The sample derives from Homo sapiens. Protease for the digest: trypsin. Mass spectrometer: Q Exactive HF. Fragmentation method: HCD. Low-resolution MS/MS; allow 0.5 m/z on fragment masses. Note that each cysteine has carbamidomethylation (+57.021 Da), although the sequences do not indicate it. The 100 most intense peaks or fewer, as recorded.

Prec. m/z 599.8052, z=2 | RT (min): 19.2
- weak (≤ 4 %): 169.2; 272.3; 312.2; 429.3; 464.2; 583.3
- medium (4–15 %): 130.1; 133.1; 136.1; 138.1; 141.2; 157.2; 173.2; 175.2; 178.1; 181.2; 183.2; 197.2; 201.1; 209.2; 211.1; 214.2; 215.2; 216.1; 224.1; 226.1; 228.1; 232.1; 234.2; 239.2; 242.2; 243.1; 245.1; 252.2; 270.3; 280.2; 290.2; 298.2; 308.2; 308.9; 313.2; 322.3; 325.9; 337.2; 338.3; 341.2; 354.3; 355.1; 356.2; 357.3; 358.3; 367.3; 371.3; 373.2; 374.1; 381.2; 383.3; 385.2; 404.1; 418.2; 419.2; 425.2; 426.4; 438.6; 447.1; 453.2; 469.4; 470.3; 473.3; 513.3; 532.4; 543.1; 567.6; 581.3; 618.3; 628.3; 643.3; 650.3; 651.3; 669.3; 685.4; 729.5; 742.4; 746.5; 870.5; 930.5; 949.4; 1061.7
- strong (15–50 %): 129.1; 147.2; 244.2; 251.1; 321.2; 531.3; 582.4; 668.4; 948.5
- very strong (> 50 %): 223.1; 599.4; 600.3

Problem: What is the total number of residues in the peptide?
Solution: Residue count: 11.

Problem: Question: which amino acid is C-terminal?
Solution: K = lysine.

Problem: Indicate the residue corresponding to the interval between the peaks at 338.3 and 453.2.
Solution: The peaks are 114.9 apart, matching aspartate (D) with residue mass 115.0.

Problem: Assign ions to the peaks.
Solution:
* 147.2 = y1
* 234.2 = y2
* 321.2 = y3
* 531.3 = y5
* 618.3 = y6
* 746.5 = y7
* 948.5 = y9
* 1061.7 = y10
* 251.1 = b2
* 338.3 = b3
* 453.2 = b4
* 581.3 = b5
* 668.4 = b6
* 129.1 = y1-H2O
* 729.5 = y7-NH3
* 930.5 = y9-H2O
* 650.3 = b6-H2O
* 223.1 = a2
* 425.2 = a4
* 532.4 = y5 13C
* 669.3 = b6 13C
* 949.4 = y9 13C

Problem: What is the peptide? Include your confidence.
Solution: HISDQSPLSSK (99%)

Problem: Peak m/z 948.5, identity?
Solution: The peak at m/z 948.5 is assigned to y9, which represents the last 9 residues (SDQSPLSSK), charge 1+.

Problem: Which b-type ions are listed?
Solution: b2, b3, b4, b5 and b6.

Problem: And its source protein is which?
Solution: Lamina-associated polypeptide 2, isoform alpha (TMPO, P42166), residues 346 to 356.